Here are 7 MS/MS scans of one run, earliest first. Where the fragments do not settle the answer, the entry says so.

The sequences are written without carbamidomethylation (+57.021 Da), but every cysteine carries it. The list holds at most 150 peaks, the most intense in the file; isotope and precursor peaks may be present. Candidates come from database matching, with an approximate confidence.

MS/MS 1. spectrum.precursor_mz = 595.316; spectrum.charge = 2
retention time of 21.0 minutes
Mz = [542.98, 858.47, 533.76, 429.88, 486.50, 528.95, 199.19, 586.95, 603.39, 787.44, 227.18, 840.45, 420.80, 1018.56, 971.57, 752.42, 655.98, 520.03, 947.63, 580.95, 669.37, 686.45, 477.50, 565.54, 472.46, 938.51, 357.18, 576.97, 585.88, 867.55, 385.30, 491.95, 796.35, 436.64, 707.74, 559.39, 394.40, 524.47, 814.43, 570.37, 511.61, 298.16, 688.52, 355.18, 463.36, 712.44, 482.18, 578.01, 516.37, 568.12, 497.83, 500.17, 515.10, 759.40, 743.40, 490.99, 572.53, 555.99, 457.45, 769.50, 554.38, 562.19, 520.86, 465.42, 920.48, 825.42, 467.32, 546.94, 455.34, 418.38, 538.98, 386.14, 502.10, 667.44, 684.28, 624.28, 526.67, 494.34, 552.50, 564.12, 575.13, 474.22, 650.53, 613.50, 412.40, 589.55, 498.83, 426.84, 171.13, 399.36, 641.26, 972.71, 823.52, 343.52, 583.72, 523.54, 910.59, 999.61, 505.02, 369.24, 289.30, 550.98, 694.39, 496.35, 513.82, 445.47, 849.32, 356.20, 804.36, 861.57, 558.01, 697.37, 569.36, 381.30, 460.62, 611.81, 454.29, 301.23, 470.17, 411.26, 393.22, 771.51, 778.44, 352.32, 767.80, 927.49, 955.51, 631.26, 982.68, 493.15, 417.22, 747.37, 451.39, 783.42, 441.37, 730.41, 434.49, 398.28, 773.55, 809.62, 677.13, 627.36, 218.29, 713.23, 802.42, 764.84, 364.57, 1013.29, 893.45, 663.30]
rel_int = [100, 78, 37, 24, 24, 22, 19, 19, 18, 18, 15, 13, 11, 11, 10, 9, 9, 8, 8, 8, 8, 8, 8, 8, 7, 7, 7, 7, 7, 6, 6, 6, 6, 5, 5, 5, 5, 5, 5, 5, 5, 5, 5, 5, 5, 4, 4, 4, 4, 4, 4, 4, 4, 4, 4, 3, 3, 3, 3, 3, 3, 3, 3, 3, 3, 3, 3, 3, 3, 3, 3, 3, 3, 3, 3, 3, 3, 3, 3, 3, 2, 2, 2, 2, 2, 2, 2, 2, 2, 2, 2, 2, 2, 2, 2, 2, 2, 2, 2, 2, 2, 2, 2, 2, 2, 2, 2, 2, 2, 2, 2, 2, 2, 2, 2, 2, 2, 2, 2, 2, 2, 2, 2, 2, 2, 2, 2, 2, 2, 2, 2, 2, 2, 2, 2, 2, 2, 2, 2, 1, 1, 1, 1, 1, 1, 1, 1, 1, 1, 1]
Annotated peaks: no assignments
Top hit: unassigned

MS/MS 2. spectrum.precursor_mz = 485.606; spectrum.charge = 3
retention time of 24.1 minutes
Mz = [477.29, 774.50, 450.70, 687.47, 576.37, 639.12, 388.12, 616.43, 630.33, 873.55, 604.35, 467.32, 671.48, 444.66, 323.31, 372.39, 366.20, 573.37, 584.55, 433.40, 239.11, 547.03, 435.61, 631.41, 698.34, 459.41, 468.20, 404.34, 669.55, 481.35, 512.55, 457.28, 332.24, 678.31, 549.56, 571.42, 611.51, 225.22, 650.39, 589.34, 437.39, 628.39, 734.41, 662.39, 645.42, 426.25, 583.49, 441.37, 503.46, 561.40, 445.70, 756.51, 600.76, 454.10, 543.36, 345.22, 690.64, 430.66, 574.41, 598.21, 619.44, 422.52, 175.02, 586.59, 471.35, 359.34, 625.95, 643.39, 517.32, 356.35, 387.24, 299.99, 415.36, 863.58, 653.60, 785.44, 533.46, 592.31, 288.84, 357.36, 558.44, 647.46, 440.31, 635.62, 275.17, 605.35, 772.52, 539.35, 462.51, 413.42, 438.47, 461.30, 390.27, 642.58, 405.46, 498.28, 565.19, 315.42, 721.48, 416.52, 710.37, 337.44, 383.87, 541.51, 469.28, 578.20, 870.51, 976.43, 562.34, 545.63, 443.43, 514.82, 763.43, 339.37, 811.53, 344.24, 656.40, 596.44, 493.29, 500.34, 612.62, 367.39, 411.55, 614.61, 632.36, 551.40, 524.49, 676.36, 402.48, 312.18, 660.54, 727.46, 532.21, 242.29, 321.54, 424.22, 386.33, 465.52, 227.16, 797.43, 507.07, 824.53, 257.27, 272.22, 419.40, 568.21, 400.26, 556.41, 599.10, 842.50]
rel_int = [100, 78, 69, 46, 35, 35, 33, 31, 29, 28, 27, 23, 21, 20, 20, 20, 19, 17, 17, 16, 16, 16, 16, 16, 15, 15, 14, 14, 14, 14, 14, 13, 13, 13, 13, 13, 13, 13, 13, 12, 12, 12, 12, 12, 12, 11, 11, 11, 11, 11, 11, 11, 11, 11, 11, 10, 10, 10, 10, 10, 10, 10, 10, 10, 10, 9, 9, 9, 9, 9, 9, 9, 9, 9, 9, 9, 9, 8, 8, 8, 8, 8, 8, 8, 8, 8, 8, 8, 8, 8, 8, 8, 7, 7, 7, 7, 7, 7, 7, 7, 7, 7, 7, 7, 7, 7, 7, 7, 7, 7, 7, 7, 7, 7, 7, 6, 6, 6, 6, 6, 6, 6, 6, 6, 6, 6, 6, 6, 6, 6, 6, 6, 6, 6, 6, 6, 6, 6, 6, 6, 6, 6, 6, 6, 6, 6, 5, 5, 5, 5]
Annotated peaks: no assignments
Top hit: none found

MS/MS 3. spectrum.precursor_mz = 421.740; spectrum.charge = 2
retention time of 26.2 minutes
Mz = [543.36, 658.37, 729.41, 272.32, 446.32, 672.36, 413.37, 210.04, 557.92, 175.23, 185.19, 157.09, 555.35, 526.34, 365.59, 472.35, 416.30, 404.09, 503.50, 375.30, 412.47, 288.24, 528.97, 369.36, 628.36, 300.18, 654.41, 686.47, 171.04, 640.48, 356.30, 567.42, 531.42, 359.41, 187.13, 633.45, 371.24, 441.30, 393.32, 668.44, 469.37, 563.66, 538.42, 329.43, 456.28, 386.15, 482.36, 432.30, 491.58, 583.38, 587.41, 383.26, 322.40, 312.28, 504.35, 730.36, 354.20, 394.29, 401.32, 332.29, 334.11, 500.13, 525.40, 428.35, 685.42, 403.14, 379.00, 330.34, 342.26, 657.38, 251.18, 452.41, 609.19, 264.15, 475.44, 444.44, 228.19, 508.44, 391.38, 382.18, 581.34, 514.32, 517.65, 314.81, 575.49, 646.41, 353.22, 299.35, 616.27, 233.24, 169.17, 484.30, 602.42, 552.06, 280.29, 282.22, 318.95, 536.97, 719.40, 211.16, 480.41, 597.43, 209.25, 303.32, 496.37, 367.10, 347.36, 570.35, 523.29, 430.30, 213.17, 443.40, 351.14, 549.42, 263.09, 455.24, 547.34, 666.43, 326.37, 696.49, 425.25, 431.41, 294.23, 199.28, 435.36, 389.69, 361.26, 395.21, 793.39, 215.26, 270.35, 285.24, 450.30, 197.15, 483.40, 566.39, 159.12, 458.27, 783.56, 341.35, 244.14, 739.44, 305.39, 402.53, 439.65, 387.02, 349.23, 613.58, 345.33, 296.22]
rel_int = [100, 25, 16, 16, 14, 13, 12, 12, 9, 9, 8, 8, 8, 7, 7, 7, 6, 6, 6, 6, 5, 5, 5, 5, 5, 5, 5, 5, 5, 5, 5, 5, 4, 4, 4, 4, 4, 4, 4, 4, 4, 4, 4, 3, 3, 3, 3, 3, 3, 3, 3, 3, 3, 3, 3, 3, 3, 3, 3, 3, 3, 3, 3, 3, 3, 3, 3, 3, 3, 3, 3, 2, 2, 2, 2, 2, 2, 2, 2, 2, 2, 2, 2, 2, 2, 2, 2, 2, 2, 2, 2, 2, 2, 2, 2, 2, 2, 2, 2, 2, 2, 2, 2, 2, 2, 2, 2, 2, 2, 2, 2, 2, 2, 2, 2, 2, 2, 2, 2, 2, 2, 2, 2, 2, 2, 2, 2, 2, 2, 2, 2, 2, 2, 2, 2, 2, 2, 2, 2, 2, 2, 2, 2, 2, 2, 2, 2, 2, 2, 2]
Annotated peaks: 175.23 is y1 | 272.32 is y5^2 or a3 | 282.22 is b3-H2O | 288.24 is y2 | 300.18 is b3 | 428.35 is y4-H2O | 446.32 is y4 | 484.30 is b5 | 525.40 is y5-H2O | 543.36 is y5 | 555.35 is b6 | 654.41 is y6-H2O | 668.44 is b7 | 672.36 is y6
Top hit: GIEPSALR (85%)
Modifications: none; Chemical formula: C36H63N11O12; Backbone bonds with an ion: 6 of 7

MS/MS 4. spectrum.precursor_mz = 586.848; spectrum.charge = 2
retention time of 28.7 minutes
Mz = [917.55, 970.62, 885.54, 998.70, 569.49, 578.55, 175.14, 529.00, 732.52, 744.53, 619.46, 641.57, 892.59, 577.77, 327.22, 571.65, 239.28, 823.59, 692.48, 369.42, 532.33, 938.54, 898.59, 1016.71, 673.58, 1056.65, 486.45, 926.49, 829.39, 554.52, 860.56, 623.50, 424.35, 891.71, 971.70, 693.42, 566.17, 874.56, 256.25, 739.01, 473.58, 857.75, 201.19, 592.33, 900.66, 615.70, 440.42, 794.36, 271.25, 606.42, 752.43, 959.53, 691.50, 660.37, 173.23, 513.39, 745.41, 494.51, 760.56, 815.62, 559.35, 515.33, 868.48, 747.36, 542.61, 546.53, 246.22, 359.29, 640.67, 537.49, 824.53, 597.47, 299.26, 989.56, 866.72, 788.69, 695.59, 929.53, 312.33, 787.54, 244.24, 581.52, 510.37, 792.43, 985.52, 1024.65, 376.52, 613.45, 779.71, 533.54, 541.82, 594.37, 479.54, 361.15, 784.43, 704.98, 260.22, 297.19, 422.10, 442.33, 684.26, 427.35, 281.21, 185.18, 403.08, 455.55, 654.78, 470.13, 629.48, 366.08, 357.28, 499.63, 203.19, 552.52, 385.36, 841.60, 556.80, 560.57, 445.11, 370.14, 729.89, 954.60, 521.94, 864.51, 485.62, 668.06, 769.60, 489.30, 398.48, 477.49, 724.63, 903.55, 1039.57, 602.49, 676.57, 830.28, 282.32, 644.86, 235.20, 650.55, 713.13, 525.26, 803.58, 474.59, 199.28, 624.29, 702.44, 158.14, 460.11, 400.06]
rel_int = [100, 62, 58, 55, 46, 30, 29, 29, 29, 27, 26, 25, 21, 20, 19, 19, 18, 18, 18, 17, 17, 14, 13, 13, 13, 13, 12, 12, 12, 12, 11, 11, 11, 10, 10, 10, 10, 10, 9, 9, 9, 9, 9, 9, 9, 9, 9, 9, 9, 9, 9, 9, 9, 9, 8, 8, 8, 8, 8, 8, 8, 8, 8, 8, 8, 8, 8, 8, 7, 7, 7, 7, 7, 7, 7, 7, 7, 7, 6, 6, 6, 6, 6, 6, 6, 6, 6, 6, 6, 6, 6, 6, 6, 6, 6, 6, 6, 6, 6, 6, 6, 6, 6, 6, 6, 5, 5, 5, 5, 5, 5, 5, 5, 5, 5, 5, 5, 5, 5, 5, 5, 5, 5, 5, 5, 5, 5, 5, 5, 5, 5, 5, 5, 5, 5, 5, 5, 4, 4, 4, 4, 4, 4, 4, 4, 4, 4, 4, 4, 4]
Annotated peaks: 158.14 is y1-NH3 | 175.14 is y1 | 239.28 is b2-NH3 | 256.25 is b2 | 271.25 is y2-NH3 | 424.35 is b4-NH3 | 515.33 is y4-NH3 | 532.33 is y4 | 554.52 is b5 | 577.77 is p-H2O^2 | 619.46 is y5 | 623.50 is b6-H2O | 641.57 is b6 | 732.52 is y6 | 860.56 is y7 | 868.48 is b8-NH3 | 885.54 is b8 | 917.55 is y8 | 970.62 is a9 | 998.70 is b9 | 1056.65 is y9-NH3
Top hit: VRGQISPFIR (99%)
Modifications: none; Chemical formula: C53H89N17O13; Backbone bonds with an ion: 7 of 9

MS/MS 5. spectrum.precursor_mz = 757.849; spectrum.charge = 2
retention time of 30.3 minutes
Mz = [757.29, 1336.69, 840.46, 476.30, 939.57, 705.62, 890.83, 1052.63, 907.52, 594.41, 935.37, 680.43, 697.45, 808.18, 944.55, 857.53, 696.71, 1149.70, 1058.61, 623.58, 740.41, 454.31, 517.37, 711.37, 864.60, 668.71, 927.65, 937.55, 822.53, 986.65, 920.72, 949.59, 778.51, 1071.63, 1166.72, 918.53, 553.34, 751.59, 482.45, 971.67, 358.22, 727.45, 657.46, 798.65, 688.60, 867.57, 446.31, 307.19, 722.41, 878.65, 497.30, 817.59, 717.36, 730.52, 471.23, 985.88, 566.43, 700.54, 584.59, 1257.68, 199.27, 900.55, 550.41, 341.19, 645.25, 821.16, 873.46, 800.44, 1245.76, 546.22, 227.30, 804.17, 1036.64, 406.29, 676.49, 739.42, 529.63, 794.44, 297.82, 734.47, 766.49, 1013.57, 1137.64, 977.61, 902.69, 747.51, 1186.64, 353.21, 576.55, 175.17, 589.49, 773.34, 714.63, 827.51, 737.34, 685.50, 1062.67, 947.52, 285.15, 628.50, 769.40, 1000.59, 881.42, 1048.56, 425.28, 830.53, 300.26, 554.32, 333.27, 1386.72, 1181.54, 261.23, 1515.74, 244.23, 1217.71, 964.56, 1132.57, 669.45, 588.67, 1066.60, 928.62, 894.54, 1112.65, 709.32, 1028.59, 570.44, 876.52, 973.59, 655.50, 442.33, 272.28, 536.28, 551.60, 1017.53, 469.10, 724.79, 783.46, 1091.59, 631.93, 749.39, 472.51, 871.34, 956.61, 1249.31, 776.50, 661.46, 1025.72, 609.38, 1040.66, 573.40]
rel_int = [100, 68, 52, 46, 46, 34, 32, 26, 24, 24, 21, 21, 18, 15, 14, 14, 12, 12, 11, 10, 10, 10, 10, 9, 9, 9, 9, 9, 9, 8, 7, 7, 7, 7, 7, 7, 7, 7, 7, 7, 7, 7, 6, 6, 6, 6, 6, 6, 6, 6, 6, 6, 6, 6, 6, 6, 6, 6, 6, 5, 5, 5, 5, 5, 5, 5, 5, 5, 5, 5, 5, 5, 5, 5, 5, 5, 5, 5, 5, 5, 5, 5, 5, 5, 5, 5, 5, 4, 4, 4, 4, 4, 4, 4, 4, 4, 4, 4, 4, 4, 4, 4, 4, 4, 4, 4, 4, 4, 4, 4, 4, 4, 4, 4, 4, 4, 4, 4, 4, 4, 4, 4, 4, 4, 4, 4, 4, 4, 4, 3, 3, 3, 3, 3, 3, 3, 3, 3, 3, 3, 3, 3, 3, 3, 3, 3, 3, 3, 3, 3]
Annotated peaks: no assignments
Top hit: unidentified

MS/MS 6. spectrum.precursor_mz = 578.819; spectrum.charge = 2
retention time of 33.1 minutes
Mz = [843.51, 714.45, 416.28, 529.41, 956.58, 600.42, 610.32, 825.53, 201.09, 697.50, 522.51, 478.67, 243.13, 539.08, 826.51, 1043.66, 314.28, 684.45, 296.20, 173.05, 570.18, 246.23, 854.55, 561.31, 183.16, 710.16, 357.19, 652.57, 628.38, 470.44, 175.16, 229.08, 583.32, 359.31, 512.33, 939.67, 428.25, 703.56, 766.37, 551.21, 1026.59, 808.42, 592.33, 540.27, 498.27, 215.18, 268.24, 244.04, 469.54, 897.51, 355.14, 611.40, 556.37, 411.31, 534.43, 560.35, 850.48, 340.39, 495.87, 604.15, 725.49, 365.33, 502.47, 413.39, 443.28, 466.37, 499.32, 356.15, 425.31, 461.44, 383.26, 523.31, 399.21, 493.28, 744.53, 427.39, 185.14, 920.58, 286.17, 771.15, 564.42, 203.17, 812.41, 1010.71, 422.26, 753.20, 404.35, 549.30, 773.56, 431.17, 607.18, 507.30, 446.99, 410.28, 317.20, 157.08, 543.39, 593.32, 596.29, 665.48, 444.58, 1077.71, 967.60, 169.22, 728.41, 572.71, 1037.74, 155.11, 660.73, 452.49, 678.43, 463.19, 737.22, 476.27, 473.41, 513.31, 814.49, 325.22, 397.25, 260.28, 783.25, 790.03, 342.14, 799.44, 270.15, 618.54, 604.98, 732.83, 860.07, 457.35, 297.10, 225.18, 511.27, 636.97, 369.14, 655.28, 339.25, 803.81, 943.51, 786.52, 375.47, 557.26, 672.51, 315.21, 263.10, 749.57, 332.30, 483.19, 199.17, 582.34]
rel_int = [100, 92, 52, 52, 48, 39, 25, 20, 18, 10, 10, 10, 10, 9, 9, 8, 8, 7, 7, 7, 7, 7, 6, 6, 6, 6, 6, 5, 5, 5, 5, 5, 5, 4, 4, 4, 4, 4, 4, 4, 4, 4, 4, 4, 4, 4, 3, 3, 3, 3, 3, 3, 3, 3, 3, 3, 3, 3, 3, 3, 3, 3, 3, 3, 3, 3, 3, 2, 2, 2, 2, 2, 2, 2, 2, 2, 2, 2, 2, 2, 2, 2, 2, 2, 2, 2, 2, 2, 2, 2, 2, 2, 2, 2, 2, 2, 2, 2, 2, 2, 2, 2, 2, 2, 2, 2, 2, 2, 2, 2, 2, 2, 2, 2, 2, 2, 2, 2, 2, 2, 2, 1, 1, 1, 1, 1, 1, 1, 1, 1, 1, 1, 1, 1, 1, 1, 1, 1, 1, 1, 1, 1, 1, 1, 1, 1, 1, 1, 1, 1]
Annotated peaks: 183.16 is b2-H2O | 201.09 is b2 | 296.20 is b3-H2O | 314.28 is b3 | 425.31 is b4-H2O | 443.28 is b4 | 478.67 is y8^2 | 522.51 is y9^2 | 697.50 is y6-NH3 | 714.45 is y6 | 825.53 is y7-H2O | 843.51 is y7 | 956.58 is y8 | 1010.71 is b9 | 1026.59 is y9-NH3 | 1043.66 is y9
Top hit: LSLEGERQPK (90%)
Modifications: none; Chemical formula: C49H85N15O17; Backbone bonds with an ion: 5 of 9

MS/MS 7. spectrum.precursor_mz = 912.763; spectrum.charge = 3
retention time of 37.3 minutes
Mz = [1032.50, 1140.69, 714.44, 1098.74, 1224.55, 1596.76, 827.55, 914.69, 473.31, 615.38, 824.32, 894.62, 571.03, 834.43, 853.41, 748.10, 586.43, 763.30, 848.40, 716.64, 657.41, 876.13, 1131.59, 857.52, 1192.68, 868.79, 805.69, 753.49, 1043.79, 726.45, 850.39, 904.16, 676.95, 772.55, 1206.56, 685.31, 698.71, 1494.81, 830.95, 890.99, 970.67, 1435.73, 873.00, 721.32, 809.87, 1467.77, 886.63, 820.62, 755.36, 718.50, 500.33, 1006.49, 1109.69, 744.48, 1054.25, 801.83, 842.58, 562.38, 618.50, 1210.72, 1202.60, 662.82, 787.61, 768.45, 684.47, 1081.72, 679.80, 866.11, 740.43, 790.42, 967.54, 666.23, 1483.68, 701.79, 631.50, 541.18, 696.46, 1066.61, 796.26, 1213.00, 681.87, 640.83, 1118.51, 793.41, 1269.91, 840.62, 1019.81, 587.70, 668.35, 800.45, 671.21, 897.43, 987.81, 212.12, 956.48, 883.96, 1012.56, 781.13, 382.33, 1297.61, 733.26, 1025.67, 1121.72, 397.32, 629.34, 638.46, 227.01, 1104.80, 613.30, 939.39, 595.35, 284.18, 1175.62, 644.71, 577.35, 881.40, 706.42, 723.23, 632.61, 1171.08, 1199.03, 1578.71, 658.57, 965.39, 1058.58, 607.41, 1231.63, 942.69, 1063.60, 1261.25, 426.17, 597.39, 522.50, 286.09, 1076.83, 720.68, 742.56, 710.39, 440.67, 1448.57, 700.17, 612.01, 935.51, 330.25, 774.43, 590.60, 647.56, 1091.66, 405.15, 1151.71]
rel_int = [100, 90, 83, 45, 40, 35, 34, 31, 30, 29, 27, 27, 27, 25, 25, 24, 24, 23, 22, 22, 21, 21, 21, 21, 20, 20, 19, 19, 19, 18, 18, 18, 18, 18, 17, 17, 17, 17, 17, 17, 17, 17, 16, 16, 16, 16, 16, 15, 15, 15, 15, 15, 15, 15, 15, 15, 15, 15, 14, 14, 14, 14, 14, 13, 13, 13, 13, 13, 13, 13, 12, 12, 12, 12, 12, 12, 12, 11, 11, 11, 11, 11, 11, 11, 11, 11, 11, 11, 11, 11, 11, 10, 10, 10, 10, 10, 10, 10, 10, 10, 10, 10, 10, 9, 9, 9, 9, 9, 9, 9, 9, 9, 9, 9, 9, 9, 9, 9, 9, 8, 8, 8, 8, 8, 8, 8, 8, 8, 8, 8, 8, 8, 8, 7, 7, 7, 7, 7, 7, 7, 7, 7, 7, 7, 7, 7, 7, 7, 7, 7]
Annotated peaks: 286.09 is y3-NH3 | 473.31 is y5 | 522.50 is y11^2 | 571.03 is y12^2 | 586.43 is y6 | 657.41 is y7 | 658.57 is y7 13C | 676.95 is b11^2 | 696.46 is y8-H2O | 714.44 is y8 | 721.32 is b5 | 827.55 is y9 | 834.43 is b6 | 866.11 is y17^2 | 1006.49 is b8 | 1063.60 is b9 | 1140.69 is y12 | 1192.68 is b10 | 1578.71 is b13-H2O | 1596.76 is b13
Top hit: KVWCFLGDGECDEPESLGAIGLAGR (99%)
Modifications: only the fixed ones; Chemical formula: C118H182N32O39S2; Backbone bonds with an ion: 13 of 24

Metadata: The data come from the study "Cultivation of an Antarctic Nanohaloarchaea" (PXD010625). The study cultivates the Antarctic nanohaloarchaeon Candidatus Nanohaloarchaeum antarcticus and shows it depends on the haloarchaeal host Halorubrum lacusprofundi. Proteomics of an enrichment co-culture rich in the nanohaloarchaeon assessed its metabolic pathways and the very large SPEARE protein. Protein from one culture was separated by gel electrophoresis into molecular-weight slices, and each slice was analysed. The protease here was trypsin. The measurements were made on Orbitrap Fusion Lumos. Fragment m/z values are accurate only to about 0.5.